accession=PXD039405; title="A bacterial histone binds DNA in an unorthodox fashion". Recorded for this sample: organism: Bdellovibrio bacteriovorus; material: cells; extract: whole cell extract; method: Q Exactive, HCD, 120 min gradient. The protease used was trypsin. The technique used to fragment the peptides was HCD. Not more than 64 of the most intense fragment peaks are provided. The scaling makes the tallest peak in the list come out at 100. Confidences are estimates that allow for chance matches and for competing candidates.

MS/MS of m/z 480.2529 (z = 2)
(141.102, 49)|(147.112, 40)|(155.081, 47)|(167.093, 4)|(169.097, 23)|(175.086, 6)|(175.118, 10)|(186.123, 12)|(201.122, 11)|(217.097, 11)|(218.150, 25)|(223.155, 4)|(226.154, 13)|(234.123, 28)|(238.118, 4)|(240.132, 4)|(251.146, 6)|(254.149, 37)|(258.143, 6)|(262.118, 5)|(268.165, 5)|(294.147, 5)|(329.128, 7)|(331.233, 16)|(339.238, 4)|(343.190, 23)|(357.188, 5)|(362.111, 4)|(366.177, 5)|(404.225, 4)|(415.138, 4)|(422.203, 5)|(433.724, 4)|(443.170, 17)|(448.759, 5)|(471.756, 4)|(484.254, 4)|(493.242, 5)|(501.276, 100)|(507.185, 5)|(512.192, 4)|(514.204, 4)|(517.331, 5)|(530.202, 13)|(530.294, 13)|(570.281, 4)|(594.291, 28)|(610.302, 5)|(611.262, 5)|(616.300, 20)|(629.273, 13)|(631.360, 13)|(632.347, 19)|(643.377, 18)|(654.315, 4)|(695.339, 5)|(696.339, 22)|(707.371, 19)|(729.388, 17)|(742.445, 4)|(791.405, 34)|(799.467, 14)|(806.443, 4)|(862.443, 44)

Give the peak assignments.
  147.112 y1
  218.150 y2
  331.233 y3
  517.331 y5
  791.405 y7
  862.443 y8
  169.097 b2
  329.128 b3
  443.170 b4
  530.202 b5
  629.273 b6
  201.122 y2-NH3
  512.192 b5-H2O
  611.262 b6-H2O
  141.102 a2
  362.111 internal C(+57.02)NS

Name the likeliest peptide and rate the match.
1. PAC(+57.02)NSVLAK - 99%

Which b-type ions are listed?
b2, b3, b4, b5 and b6.

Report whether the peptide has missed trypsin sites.
None present.

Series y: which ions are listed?
y1, y2, y3, y5, y7 and y8.